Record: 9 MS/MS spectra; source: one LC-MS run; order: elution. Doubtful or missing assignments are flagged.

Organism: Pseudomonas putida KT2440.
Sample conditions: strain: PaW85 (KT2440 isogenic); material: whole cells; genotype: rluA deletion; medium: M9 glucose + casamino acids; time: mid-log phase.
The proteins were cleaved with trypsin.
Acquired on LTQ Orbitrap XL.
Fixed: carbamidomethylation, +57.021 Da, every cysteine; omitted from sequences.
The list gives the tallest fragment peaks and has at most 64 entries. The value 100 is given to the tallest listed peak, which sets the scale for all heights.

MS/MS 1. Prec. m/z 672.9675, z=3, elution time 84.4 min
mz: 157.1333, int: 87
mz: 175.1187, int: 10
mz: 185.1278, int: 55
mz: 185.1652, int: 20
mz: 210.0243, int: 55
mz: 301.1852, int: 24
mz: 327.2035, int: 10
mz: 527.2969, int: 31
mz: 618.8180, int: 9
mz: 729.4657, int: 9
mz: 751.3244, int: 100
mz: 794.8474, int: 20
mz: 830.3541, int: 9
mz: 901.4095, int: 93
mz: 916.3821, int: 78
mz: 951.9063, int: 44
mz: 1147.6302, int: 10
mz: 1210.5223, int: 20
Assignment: IAGDASPGHSTGQAMAEMER with an M+1 precursor (confidence 90%)
Assigned peaks:
y14^2	751.3244
a2	157.1333
y18^2	916.3821
b2	185.1278
y19^2	951.9063
y11	1210.5223
y15^2	794.8474
y1	175.1187
y16^2	830.3541

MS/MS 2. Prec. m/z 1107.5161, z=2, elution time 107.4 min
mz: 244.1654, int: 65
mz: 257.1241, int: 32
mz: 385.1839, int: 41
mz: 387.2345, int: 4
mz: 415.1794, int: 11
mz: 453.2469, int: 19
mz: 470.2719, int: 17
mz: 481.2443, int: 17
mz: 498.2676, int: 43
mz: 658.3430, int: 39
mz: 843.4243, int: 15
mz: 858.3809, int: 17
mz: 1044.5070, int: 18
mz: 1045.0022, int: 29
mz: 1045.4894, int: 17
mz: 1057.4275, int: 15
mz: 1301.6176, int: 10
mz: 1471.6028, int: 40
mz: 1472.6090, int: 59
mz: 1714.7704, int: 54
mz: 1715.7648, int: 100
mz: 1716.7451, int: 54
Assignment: AGQQLPEGMGVDADGQPTTDPK with an M+2 precursor (confidence 90%)
Assigned peaks:
y17 iso1	1715.7648
y2	244.1654
y17	1714.7704
b5	498.2676
b4	385.1839
y6	658.3430
b3	257.1241
b5-17	481.2443
a5	470.2719
y8	843.4243

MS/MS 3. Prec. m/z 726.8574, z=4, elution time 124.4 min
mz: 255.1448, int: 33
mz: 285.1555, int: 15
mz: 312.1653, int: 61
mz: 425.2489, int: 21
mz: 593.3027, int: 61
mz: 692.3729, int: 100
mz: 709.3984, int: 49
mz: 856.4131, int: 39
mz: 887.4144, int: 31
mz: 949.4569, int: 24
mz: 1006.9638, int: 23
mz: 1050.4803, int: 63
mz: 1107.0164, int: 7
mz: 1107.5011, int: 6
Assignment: HVEVQVLSDGQ[Deamidated]GNAIHLGDRDCSLQR (confidence 45%); HVEVQVLSDGQGN[Deamidated]AIHLGDRDCSLQR (confidence 10%); something else (confidence 45%)
Assigned peaks, taking the likeliest candidate:
b6	692.3729
y19^2	1050.4803
b5	593.3027
y15^2	856.4131
y17^2	949.4569
y18^2	1006.9638
y20^2	1107.0164

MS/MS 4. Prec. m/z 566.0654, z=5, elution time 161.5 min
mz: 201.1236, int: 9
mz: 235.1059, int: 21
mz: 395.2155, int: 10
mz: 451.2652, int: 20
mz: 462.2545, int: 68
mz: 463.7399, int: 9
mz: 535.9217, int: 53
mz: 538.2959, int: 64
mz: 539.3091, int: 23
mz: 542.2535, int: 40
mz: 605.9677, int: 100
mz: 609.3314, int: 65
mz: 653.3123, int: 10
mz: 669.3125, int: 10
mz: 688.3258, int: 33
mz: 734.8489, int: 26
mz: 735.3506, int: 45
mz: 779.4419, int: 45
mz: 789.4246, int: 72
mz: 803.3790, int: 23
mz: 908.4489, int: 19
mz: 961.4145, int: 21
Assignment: TVDFGGWDMPLHYGSQVEEHHQVR with an M+2 precursor (confidence 90%)
Assigned peaks:
y15^3	605.9677
y13^3	535.9217
y12^2 iso1	735.3506
y12^2	734.8489
y4	539.3091
y13^2	803.3790
y15^2	908.4489
y11^2	653.3123
b2	201.1236

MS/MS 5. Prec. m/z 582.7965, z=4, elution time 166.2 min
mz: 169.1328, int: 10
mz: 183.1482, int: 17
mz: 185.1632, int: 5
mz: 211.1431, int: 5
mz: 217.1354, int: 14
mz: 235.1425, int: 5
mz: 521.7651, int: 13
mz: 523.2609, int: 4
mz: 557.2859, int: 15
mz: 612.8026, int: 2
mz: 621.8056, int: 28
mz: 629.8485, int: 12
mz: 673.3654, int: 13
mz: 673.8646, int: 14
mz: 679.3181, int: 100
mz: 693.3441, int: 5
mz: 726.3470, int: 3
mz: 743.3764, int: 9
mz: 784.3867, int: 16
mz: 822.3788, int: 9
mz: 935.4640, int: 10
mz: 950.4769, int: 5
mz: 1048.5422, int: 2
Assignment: IM[Oxidation]DVLGNPIDEAGPIGEEERR with an M+2 precursor (confidence 85%); something else (confidence 15%)
Assigned peaks:
y12^2	679.3181
y11^2	621.8056
internal PI-28	183.1482
y14^2	784.3867
y10^2	557.2859
y9^2	521.7651
internal PI	211.1431
y14^3	523.2609
y11-18^2	612.8026

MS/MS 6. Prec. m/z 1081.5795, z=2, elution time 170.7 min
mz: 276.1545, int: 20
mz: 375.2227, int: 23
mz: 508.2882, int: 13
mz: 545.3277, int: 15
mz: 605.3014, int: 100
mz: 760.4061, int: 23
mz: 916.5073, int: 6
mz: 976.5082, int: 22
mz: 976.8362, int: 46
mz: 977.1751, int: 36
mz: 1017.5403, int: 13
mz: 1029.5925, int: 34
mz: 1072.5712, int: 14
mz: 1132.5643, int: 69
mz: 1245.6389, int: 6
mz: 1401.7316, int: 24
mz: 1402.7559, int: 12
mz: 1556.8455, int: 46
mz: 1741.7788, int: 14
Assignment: GIYRN[Deamidated]GEIIDLGVSQGLVEK with an M+1 precursor (confidence 90%)
Assigned peaks:
b5	605.3014
b10	1132.5643
y15	1556.8455
y10	1029.5925
b13	1401.7316
y3	375.2227
y2	276.1545
y5	545.3277
prec-17^2	1072.5712
b9	1017.5403
y9	916.5073
b11	1245.6389

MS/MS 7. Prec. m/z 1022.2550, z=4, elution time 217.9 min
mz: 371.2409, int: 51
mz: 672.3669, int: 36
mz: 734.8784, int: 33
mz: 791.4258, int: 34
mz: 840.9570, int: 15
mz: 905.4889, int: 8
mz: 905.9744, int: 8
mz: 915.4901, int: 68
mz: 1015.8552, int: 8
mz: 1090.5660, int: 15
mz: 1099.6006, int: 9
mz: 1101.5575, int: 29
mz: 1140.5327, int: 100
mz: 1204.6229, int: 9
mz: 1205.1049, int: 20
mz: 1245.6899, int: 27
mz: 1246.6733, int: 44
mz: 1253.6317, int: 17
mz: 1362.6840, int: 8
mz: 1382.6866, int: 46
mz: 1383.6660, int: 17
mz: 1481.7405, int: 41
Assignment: ELRYEGQYTPPSEQGSLVYPGNVGVFNWGSVSVDPVR with an M+3 precursor (confidence 55%); something else (confidence 45%)
Assigned peaks:
b9	1140.5327
y9	915.4901
y3	371.2409
y6	672.3669
y12	1362.6840

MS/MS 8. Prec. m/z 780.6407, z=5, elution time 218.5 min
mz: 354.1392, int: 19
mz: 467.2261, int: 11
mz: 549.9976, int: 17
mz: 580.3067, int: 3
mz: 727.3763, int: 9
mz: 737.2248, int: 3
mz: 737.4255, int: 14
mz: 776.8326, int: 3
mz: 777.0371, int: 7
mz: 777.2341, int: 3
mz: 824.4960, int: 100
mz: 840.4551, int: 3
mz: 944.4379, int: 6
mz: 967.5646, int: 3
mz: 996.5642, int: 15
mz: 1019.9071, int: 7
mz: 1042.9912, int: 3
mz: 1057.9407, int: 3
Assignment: TDHILFIASGAFHLSKPSDLVPELQGRLPIRVELK with an M+2 precursor (confidence 60%); something else (confidence 40%)
Assigned peaks:
y14^2	824.4960
b3	354.1392
y14^3	549.9976
b4	467.2261
b6	727.3763
y28^3	1019.9071
prec-17^5 iso1	777.0371
prec-17^5	776.8326
prec-17^5 iso2	777.2341
b5	580.3067
b7	840.4551

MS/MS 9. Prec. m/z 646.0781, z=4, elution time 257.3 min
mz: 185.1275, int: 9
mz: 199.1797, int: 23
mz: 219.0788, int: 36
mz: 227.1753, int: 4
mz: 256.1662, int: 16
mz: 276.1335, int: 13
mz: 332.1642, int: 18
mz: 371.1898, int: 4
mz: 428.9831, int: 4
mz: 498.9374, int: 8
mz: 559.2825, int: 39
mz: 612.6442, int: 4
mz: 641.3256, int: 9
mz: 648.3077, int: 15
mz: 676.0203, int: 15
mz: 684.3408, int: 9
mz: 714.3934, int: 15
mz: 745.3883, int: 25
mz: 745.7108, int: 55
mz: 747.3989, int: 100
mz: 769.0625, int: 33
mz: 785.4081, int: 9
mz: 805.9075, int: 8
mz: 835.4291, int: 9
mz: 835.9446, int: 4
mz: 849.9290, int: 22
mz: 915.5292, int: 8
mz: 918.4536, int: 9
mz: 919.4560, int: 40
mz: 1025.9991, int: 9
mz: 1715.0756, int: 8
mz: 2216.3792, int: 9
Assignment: AGFAAIDVHMSDILAGRVDFEAFK with an M+1 precursor (confidence 35%); AGFAAIDVHMSDILAGRVDFAEFK with an M+1 precursor (confidence 25%); something else (confidence 40%)
Assigned peaks, taking the likeliest candidate:
y21^3	769.0625
b8	745.3883
y15^2	849.9290
b3	276.1335
y16^2	918.4536
y5	641.3256
y16^3	612.6442